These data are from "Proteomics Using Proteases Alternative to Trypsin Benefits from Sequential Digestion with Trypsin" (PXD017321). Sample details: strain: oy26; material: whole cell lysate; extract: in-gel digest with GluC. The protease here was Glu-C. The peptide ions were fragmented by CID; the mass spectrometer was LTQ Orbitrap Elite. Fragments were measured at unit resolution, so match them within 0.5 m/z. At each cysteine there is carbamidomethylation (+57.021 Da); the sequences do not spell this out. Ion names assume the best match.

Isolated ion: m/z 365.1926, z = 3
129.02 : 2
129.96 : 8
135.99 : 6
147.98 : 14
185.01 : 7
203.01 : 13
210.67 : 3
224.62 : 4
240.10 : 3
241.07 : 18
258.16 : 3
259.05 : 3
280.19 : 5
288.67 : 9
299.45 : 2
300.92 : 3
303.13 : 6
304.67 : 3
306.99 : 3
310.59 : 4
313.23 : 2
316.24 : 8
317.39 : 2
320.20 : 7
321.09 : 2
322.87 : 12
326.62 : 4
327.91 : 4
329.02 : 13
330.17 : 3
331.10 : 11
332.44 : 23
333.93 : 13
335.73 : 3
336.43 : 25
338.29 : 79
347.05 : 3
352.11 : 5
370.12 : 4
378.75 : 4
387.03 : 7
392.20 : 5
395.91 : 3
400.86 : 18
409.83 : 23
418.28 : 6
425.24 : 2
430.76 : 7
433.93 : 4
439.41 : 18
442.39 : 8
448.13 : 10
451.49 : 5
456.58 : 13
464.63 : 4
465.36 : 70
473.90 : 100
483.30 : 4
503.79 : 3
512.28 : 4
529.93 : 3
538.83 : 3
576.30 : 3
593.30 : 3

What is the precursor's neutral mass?
Applying (m/z − 1.00728) × 3 yields 1092.556 Da.

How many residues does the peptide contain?
Length: 8 residues.

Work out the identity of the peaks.
y1+ +E 147.98 | b2+ +YR 320.20 | b3+ +Q 448.13 | b4+ +K 576.30 | b4++ 288.67 | b6++ +IE 409.83 | b7++ +Q 473.90 | b7+++ 316.24 | b5-H2O++ 336.43 | b6-H2O++ 400.86

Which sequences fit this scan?
YRQKIEQE (confident, 99%)

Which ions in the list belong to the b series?
b2, b3, b4, b6 and b7.

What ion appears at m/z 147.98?
The signal at m/z 147.98 is annotated y1+: the last residue (E), charge 1+.

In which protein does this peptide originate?
Checkpoint signal transducer rad24 (rad24, P42656), residues 87 to 94.